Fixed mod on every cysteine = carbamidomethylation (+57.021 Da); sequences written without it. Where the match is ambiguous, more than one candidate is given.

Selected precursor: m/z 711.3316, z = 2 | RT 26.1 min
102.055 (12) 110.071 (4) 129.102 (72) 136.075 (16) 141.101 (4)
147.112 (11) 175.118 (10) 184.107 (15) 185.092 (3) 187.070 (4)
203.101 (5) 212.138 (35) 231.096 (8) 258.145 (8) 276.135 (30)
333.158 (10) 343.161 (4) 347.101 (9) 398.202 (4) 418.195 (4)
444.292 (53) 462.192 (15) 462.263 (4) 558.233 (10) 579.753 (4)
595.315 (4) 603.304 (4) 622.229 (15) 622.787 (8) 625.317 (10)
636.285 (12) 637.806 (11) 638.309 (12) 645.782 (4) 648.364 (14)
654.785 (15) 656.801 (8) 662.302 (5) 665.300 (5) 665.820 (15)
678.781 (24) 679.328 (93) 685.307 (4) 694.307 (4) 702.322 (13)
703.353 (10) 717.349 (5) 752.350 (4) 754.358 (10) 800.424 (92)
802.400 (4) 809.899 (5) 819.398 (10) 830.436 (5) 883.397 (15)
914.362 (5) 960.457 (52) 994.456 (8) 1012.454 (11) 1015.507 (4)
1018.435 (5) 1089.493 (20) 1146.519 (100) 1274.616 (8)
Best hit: M(ox)KGECPGSDGVRL (99%)
Chemical formula: C56H96N18O21S2; Error: +3.3 ppm; Explained intensity: 59%; Species: Nasonia vitripennis
Peak identities:
102.055 → imm E
187.070 → internal GE
212.138 → b2-CH4SO
276.135 → b2
333.158 → b3
347.101 → internal GEC
398.202 → b4-CH4SO
444.292 → y4
558.233 → b5-CH4SO
622.229 → b5
637.806 → y12 2+
638.309 → y12 2+ 13C
645.782 → b12 2+
679.328 → precursor-CH4SO 2+
702.322 → precursor-H2O 2+
800.424 → y8
914.362 → b9-CH4SO
960.457 → y9
1089.493 → y10
1146.519 → y11
1274.616 → y12
Probably co-isolated: SKDSPSTEGETEEEYSVEK, 3+, precursor 710.98. Ions: y1 147.112, b4 418.195, y5 625.317, y6 754.358, y7 883.397, b10 1018.435

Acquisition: Species sampled: Nasonia vitripennis. Peptides were generated by digestion with trypsin. Analysis was carried out on Q Exactive HF.